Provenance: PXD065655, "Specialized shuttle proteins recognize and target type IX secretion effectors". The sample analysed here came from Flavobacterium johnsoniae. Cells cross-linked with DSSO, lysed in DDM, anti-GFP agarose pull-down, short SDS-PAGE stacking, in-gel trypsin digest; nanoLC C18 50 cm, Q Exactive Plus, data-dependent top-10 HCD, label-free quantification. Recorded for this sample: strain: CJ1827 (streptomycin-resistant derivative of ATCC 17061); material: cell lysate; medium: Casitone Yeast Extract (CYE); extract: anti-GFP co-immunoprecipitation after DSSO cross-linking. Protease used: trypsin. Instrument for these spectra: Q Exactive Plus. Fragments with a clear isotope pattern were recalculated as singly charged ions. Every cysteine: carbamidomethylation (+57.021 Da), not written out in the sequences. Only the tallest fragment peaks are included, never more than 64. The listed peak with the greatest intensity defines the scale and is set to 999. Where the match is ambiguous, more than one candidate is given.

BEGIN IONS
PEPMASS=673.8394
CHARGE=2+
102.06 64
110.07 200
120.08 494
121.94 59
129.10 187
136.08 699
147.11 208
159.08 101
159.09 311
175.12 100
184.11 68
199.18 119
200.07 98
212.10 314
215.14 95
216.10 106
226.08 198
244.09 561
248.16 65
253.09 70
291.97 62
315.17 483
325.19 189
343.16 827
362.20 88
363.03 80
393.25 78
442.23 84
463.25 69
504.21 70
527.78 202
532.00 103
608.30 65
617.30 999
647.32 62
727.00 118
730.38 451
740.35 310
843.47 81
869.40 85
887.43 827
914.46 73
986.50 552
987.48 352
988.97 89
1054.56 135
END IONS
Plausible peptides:
1. (fo)-TYPNLIGNEAAR, long shot, 35%
Fragment ions: 102.06 [a1], 136.08 [imm. Y], 175.12 [y1], 325.19 [internal PNL], 504.21 [b4], 527.78 [y10^2], 617.30 [b5], 730.38 [b6], 843.47 [y8], 1054.56 [y10]